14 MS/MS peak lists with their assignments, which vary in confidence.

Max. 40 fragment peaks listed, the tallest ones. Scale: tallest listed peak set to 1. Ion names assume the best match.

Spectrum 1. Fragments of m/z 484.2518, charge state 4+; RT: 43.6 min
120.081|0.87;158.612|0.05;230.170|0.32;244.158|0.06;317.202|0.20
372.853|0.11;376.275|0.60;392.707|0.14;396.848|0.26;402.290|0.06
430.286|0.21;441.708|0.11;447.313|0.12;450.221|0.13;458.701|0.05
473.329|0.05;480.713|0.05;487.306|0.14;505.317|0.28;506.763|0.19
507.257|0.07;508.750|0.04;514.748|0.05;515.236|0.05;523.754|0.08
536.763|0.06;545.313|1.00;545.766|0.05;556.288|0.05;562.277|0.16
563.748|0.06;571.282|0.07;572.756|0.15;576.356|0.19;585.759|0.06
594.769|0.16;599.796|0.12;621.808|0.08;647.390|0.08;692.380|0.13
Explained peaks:
- 120.08: imm(F)
- 230.17: intact tag
- 244.16: y2-H2O²⁺
- 317.20: b1
- 376.28: y1
- 402.29: a2
- 430.29: b2
- 441.71: y6-NH3²⁺
- 450.22: y6²⁺
- 487.31: y2-H2O
- 505.32: y2
- 506.76: y7²⁺
- 545.31: b3
- 562.28: y8-H2O²⁺
- 571.28: y8²⁺
- 576.36: y3
- 621.81: y9²⁺
- 647.39: y4
- 692.38: b4
Likeliest peptide: [TMT6plex]-SLDFTELDVAAEK[TMT6plex] plus a calcium ion in place of two protons (+37.947 Da), site not determined - 90%

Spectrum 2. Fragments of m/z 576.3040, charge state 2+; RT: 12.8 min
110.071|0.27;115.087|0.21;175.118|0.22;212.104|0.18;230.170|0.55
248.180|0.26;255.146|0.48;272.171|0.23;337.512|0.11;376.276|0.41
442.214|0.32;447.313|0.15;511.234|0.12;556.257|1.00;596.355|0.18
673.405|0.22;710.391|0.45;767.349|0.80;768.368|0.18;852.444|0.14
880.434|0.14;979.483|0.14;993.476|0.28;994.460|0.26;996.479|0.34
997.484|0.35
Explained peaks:
- 175.12: y1
- 212.10: internal NP
- 230.17: intact tag
- 255.15: y2-NH3
- 272.17: y2
- 442.21: b2
- 556.26: b3
- 596.36: y5
- 710.39: y6
- 767.35: b5
- 852.44: a6
- 880.43: b6
Likeliest peptide: [TMT6plex]-D[Dehydrated]DNPNLPR - 45% or [TMT6plex]-DD[Dehydrated]NPNLPR - 45%

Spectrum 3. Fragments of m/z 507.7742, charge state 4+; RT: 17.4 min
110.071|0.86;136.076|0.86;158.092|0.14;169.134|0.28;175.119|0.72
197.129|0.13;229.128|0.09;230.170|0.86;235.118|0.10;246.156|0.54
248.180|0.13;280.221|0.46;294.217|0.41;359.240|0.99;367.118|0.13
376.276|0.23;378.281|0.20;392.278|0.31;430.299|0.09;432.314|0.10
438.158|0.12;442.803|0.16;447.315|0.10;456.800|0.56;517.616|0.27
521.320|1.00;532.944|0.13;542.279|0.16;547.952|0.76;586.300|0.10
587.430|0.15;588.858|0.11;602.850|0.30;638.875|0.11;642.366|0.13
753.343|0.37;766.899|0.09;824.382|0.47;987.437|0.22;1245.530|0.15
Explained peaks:
- 110.07: imm(H)
- 136.08: imm(Y)
- 158.09: y1-NH3
- 169.13: internal PV-CO
- 175.12: y1
- 197.13: internal PV
- 229.13: y2-NH3
- 230.17: intact tag
- 246.16: y2
- 294.22: b1²⁺
- 359.24: y3
- 392.28: b3²⁺
- 456.80: b4²⁺
- 521.32: b5²⁺
- 587.43: b1
- 602.85: b6²⁺
- 753.34: y6
- 766.90: b9²⁺
- 824.38: y7
- 987.44: y8
- 1245.53: y10
Likeliest peptide: [TMT6plex]-K[TMT6plex]PVEEYAN[Ammonia-loss]C[Carbamidomethyl]HLAR - 75%

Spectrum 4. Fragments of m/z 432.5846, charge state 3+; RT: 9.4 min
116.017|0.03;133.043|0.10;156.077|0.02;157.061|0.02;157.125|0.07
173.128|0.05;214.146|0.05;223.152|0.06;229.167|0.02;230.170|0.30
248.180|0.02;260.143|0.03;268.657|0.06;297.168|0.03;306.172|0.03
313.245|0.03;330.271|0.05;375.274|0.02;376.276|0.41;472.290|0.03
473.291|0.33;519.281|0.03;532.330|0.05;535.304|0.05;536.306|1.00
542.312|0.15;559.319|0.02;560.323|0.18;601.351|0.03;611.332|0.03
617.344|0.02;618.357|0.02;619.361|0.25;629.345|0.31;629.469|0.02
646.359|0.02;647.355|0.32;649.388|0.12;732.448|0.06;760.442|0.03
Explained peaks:
- 133.04: imm(C(cam))
- 230.17: intact tag
- 260.14: y2-NH3²⁺
- 268.66: y2²⁺
- 330.27: a1
- 376.28: y1
- 473.29: b2
- 519.28: y2-NH3
- 532.33: a3
- 536.31: y2
- 542.31: b3-H2O
- 560.32: b3
- 619.36: a4
- 629.35: b4-H2O
- 647.36: b4
- 649.39: y3
- 732.45: a5
- 760.44: b5
Likeliest peptide: K[TMT6plex]DSSLC[Carbamidomethyl]K[TMT6plex] - 75%

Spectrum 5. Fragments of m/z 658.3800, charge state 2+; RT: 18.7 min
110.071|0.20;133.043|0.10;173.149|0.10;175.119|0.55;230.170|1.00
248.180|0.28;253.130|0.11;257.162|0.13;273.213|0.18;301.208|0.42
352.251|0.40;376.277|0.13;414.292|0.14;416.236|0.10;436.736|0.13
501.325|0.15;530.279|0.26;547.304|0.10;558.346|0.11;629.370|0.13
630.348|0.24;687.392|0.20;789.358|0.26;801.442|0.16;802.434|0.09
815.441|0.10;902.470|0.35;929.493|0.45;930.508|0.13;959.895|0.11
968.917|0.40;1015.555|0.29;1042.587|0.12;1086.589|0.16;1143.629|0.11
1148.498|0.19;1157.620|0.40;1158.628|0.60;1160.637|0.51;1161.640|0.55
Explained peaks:
- 175.12: y1
- 230.17: intact tag
- 257.16: y2-NH3
- 273.21: a1
- 301.21: b1
- 414.29: b2
- 501.33: b3
- 558.35: b4
- 629.37: y6
- 687.39: b5
- 801.44: b6
- 815.44: y8
- 902.47: y9
- 929.49: b8
- 1015.56: y10
- 1042.59: b9
Likeliest peptide: [TMT6plex]-AISGENAGLVR - 99%

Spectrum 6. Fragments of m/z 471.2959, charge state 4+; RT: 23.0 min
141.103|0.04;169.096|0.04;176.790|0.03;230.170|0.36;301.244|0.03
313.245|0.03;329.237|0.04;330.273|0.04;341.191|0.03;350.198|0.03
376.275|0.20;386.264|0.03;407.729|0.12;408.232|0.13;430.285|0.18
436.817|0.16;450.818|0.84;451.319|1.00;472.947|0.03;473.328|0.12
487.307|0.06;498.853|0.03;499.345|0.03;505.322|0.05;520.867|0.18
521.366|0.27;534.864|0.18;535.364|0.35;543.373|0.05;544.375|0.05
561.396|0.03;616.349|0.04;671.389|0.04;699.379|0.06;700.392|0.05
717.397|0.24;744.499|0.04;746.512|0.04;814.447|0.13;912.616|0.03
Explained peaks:
- 141.10: internal PA-CO
- 169.10: internal PA
- 230.17: intact tag
- 301.24: a1
- 329.24: b1
- 350.20: y4-H2O²⁺
- 376.28: y1
- 407.73: y5²⁺
- 430.29: b2
- 450.82: b4²⁺
- 487.31: y2-H2O
- 499.35: b5²⁺
- 505.32: y2
- 534.86: b6²⁺
- 543.37: b3
- 699.38: y4-H2O
- 717.40: y4
- 814.45: y5
Likeliest peptide: [TMT6plex]-VTIK[TMT6plex]PAPET[Dehydrated]EK[TMT6plex] - 50% or [TMT6plex]-VTIK[TMT6plex]PAPE[Dehydrated]TEK[TMT6plex] - 35%

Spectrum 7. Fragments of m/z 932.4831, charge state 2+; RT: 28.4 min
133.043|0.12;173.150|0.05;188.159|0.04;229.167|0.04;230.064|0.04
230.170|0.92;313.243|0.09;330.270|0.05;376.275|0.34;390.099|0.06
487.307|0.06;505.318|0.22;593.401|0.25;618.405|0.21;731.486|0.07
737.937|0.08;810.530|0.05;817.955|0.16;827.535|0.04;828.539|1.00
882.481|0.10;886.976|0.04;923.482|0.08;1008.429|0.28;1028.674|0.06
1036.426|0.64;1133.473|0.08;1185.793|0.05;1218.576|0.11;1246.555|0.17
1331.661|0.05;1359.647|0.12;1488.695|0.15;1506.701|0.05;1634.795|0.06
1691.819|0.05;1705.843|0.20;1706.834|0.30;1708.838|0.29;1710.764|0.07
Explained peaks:
- 133.04: imm(C(cam))
- 230.17: intact tag
- 376.28: y1
- 487.31: y2-H2O
- 505.32: y2
- 618.41: y3
- 731.49: y4
- 810.53: y5-H2O
- 828.54: y5
- 923.48: prec-H2O²⁺
- 1008.43: a5
- 1036.43: b5
- 1133.47: b6
- 1218.58: a7
- 1246.56: b7
- 1331.66: a8
- 1359.65: b8
- 1488.70: b9
Likeliest peptide: [TMT6plex]-EC[Carbamidomethyl]C[Carbamidomethyl]EK[Succinyl]PLLEK[TMT6plex] - 90%

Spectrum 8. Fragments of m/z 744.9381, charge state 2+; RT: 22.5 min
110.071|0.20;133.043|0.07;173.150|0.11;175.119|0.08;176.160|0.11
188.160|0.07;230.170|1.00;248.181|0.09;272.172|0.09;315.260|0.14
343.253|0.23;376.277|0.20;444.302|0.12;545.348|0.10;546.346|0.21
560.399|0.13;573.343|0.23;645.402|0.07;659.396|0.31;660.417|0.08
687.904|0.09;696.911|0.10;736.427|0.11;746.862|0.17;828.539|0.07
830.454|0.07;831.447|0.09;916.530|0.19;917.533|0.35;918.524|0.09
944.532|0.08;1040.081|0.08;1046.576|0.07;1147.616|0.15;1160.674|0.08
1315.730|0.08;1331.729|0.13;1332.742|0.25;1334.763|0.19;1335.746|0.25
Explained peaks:
- 230.17: intact tag
- 315.26: a1
- 343.25: b1
- 444.30: b2
- 545.35: a3
- 546.35: y3
- 573.34: b3
- 736.43: prec-NH3²⁺
- 830.45: b6
- 916.53: y7
Likeliest peptide: [TMT6plex]-LTEP[Oxidation]GSIK[TMT6plex]GP[Oxidation] - 55%

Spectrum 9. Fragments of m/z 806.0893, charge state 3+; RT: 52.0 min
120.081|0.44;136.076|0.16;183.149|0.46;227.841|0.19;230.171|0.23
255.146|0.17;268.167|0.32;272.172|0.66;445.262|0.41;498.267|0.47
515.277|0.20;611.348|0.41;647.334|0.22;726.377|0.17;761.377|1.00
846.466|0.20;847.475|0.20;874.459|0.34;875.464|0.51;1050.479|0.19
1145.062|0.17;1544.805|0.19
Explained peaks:
- 136.08: imm(Y)
- 230.17: intact tag
- 255.15: y2-NH3
- 268.17: internal PIG
- 272.17: y2
- 445.26: b3
- 498.27: y4
- 611.35: y5
- 647.33: b4
- 726.38: y6
- 761.38: b5
- 846.47: a6
- 847.48: a6 iso1
- 874.46: b6
Likeliest peptide: [TMT6plex]-SAGW[Oxidation]NIPIGLLYC[Carbamidomethyl]DLPEPR - 40%

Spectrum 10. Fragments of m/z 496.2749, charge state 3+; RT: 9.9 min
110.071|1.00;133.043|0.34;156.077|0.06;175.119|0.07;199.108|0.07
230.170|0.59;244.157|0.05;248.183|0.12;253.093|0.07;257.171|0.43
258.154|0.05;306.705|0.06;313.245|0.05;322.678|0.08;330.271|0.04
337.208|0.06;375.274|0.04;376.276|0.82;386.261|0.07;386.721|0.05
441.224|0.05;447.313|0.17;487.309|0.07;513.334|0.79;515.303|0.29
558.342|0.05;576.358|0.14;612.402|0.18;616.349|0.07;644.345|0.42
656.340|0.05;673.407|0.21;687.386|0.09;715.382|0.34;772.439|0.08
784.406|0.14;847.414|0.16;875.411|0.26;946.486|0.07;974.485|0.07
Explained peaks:
- 110.07: imm(H)
- 133.04: imm(C(cam))
- 230.17: intact tag
- 257.17: y2²⁺
- 258.15: b2²⁺
- 306.71: y3²⁺
- 322.68: b3²⁺
- 376.28: y1
- 386.72: y4²⁺
- 487.31: a2
- 513.33: y2
- 515.30: b2
- 612.40: y3
- 616.35: a3
- 644.35: b3
- 687.39: a4
- 715.38: b4
- 772.44: y4
- 847.41: a5
- 875.41: b5
- 946.49: a6
- 974.49: b6
Likeliest peptide: [TMT6plex]-DK[Acetyl]EAC[Carbamidomethyl]VHK[TMT6plex] - 90%

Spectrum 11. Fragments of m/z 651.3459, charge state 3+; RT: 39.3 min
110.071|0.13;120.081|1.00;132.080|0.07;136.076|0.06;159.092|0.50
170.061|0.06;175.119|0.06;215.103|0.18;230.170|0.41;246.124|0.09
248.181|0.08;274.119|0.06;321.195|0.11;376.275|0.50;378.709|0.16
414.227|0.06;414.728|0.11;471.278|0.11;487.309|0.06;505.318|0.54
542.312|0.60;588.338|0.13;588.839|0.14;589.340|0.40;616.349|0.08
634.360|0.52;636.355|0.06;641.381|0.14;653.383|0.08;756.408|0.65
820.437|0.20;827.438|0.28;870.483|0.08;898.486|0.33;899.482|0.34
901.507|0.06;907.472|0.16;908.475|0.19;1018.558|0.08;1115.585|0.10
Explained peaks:
- 120.08: imm(F)
- 159.09: imm(W)
- 215.10: internal VD
- 230.17: intact tag
- 246.12: internal SW-CO
- 274.12: internal SW
- 376.28: y1
- 471.28: b3
- 487.31: y2-H2O
- 505.32: y2
- 542.31: b4
- 616.35: y3-H2O
- 634.36: y3
- 641.38: b5
- 756.41: b6
- 820.44: y4
- 827.44: b7
- 870.48: a8
- 898.49: b8
- 899.48: b8 iso1
- 907.47: y5
Likeliest peptide: [TMT6plex]-GPSAVDAAFSWEEK[TMT6plex] - 99%

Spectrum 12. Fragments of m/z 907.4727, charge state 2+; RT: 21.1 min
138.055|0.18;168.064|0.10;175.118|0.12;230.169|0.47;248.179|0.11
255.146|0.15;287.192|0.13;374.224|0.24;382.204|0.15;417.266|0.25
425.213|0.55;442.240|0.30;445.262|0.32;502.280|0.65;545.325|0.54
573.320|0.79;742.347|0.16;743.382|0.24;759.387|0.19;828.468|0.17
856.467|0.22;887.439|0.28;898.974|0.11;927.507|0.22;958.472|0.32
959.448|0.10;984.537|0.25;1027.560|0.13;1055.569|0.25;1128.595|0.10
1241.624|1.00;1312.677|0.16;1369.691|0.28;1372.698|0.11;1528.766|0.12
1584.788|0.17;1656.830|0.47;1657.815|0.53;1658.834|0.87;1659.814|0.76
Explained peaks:
- 175.12: y1
- 230.17: intact tag
- 255.15: y2-NH3
- 287.19: b1
- 374.22: b2
- 417.27: a3
- 425.21: y4-NH3
- 442.24: y4
- 445.26: b3
- 502.28: b4
- 545.33: a5
- 573.32: b5
- 742.35: y7-NH3
- 743.38: b7
- 759.39: y7
- 856.47: b8
- 887.44: y9
- 898.97: prec-NH3²⁺
- 927.51: b9
- 958.47: y10
- 984.54: b10
- 1055.57: b11
- 1128.60: y12
- 1241.62: y13
- 1312.68: y14
- 1369.69: y15
- 1372.70: b14
Likeliest peptide: [TMT6plex]-GSAGAP[Oxidation]GIAGAP[Oxidation]GFP[Oxidation]GPR - 75%

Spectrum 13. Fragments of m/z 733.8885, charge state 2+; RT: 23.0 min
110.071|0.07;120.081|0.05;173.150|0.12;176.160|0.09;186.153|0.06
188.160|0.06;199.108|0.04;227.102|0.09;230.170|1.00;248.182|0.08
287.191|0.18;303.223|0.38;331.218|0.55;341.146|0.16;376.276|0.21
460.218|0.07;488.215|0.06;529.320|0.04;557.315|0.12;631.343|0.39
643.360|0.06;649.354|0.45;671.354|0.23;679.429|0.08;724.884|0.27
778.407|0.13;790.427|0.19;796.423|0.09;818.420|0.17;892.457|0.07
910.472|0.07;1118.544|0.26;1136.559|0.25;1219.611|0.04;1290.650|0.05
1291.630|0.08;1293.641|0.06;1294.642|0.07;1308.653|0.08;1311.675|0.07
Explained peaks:
- 120.08: imm(F)
- 199.11: internal PE-CO
- 227.10: internal PE
- 230.17: intact tag
- 303.22: a1
- 331.22: b1
- 341.15: internal PEN
- 376.28: y1
- 488.22: internal PENF
- 529.32: a3
- 557.32: b3
- 631.34: y3-H2O
- 643.36: a4
- 649.35: y3
- 671.35: b4
- 724.88: prec-H2O²⁺
- 778.41: y4-H2O
- 790.43: a5
- 796.42: y4
- 818.42: b5
- 910.47: y5
- 1118.54: y7-H2O
- 1136.56: y7
Likeliest peptide: [TMT6plex]-TPENFP[Oxidation]C[Carbamidomethyl]K[TMT6plex] - 90%

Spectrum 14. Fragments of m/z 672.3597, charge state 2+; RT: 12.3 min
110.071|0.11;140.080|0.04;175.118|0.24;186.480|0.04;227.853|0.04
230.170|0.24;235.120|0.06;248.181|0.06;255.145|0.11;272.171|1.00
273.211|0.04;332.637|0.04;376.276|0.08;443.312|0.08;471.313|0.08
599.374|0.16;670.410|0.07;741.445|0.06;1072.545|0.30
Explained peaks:
- 175.12: y1
- 230.17: intact tag
- 255.15: y2-NH3
- 272.17: y2
- 273.21: a1
- 471.31: b3
- 599.37: b4
- 670.41: b5
- 741.45: b6
- 1072.55: b9
Likeliest peptide: [TMT6plex]-AGLQAASEDPR - 99%

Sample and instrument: Source organism: Homo sapiens. Sample details: material: vitreous humor. Enzyme used for proteolysis: trypsin. Acquired on Orbitrap Exploris 480 with HCD.